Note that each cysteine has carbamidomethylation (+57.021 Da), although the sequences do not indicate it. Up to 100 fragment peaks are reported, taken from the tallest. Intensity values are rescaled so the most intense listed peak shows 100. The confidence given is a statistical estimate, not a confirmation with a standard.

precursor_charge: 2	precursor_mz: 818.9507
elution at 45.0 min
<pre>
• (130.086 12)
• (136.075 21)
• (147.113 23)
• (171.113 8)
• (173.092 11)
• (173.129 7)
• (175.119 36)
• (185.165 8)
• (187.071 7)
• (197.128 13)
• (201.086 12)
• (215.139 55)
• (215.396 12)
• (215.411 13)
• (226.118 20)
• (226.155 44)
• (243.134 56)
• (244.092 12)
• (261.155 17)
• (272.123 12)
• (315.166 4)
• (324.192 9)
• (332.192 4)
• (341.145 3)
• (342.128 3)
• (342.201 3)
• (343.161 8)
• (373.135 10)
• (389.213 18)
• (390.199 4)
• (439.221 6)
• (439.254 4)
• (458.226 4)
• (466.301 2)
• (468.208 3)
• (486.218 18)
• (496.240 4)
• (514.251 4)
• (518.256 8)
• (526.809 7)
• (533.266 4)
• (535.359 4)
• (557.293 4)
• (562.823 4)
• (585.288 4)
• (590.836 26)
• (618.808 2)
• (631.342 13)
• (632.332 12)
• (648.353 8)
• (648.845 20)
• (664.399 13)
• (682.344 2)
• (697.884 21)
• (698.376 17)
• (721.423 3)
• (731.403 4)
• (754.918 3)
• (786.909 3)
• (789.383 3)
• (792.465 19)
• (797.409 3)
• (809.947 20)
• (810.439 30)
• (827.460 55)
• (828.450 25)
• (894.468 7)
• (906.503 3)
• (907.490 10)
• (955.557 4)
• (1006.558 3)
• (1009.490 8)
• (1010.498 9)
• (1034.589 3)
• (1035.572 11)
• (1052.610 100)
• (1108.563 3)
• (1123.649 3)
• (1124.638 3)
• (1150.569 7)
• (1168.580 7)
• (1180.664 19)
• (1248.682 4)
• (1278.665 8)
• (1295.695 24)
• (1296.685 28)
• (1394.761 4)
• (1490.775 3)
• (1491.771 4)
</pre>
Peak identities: y1 (147.113) | y2 (261.155) | y3 (332.192) | y4 (389.213) | y5 (518.256) | y6 (631.342) | y8 (827.460) | y9 (955.557) | y10 (1052.610) | y10 2+ (526.809) | y11 (1123.649) | y12 (1180.664) | y12 2+ (590.836) | y13 (1295.695) | y13 2+ (648.353) | y14 (1394.761) | y14 2+ (697.884) | b2 (243.134) | b3 (342.201) | b5 (514.251) | b6 (585.288) | b7 (682.344) | b8 (810.439) | b9 (907.490) | b10 (1006.558) | b12 (1248.682) | b15 (1490.775) | y1-NH3 (130.086) | y3-NH3 (315.166) | y10-H2O (1034.589) | y10-NH3 (1035.572) | y13-NH3 (1278.665) | b3-H2O (324.192) | b4-H2O (439.221) | b5-H2O (496.240) | a2 (215.139) | a6 (557.293) | precursor-H2O 2+ (809.947) | int(EG) (187.071) | int(PV) (197.128) | int(GAP) (226.118) | int(PK) (226.155) | int(DGA) (244.092) | int(VDG) (272.123) | int(DGAP) (341.145) | int(VDGA) (343.161) | int(PVLE) (439.254) | int(PKPVL) (535.359) | int(PKPVLE) (664.399) | b15 13C (1491.771)
Possible identities:
1) ELVDGAPKPVLEGANK (99%)
Calculated mass: 1635.8832 Da; Share of listed intensity explained: 67%; Cleavages seen: 14 of 15; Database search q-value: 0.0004; Precursor neutral mass: 1635.887 Da

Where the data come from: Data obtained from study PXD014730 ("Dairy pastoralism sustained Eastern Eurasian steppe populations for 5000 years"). Ancient dental calculus from individuals at archaeological sites in the Eastern Eurasian steppe was analysed by shotgun proteomics to detect dietary milk proteins. The aim was to date the onset of ruminant and horse dairying across about 5000 years. Proteolysis was carried out with trypsin. The mass spectrometer was Q Exactive.